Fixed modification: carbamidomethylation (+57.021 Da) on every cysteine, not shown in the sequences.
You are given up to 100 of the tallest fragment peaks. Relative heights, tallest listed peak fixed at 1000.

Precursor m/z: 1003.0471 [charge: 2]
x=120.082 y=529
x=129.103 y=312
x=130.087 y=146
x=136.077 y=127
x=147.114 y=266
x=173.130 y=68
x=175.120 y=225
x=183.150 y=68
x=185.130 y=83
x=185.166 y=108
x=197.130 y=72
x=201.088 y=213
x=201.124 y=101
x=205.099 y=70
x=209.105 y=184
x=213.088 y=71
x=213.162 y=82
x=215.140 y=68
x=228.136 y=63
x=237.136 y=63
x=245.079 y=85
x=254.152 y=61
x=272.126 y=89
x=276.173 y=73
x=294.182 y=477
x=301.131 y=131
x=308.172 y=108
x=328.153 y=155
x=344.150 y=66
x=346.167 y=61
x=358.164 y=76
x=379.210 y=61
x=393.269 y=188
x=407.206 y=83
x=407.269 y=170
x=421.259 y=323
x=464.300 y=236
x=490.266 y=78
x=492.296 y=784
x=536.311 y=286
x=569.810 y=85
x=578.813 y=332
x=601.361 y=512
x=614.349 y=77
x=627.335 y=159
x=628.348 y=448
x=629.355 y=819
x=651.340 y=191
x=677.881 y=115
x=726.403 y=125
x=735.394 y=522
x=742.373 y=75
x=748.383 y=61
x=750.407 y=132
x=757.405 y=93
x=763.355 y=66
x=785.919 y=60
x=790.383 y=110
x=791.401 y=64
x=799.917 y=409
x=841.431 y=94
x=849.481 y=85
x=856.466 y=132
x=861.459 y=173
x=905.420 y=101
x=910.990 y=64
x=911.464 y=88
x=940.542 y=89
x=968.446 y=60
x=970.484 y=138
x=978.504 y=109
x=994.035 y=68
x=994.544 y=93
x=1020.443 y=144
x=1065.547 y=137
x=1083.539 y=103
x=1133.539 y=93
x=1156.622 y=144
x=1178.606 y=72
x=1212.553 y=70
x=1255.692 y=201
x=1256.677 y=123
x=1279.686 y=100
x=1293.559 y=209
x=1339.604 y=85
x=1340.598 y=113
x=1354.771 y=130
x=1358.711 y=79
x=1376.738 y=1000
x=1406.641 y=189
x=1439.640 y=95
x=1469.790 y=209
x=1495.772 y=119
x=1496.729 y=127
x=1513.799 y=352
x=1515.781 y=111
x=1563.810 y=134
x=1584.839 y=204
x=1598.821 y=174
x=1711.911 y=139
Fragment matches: {"147.11": "y1", "294.18": "y2", "407.27": "y3", "536.31": "y4", "651.34": "y5", "750.41": "y6", "849.48": "y7", "1065.55": "y9", "1279.69": "y11", "1376.74": "y12", "1513.80": "y13", "757.41": "y13++", "1584.84": "y14", "861.46": "y15++", "910.99": "y16++", "185.13": "b2", "421.26": "b4", "492.30": "b5", "629.36": "b6", "726.40": "b7", "940.54": "b9", "1156.62": "b11", "578.81": "b11++", "1255.69": "b12", "628.35": "b12++", "1354.77": "b13", "677.88": "b13++", "1469.79": "b14", "735.39": "b14++", "1598.82": "b15", "799.92": "b15++", "1711.91": "b16", "856.47": "b16++", "129.10": "y1-H2O", "130.09": "y1-NH3", "276.17": "y2-H2O", "1495.77": "y13-H2O", "569.81": "b11-H2O++", "464.30": "a5", "601.36": "a6", "994.04": "parent-H2O++", "994.54": "parent-NH3++", "173.13": "int LS-CO", "197.13": "int TL-H2O", "201.12": "int LS", "209.11": "int HA", "215.14": "int TL", "237.14": "int VH", "245.08": "int DE", "308.17": "int AVH", "344.15": "int VDE", "346.17": "int HAH", "358.16": "int DEL", "379.21": "int AVHA", "407.21": "int AHPT", "627.34": "int PTLSEV", "120.08": "F immonium"}
Likeliest peptide: LAVHAHPTLSEVVDELFK (prob. 99%)
Error: +5.8 ppm
Cleavages seen: 14 of 17

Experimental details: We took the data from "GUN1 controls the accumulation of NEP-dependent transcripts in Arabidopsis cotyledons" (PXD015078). Species of origin: Arabidopsis thaliana. Sample conditions: strain: Col-0; genotype: wild type; material: seedlings (cotyledons); treatment: none (no lincomycin); time: 6 days after sowing; extract: soluble protein fraction. The digest was prepared with trypsin. The peptides were measured on Q Exactive.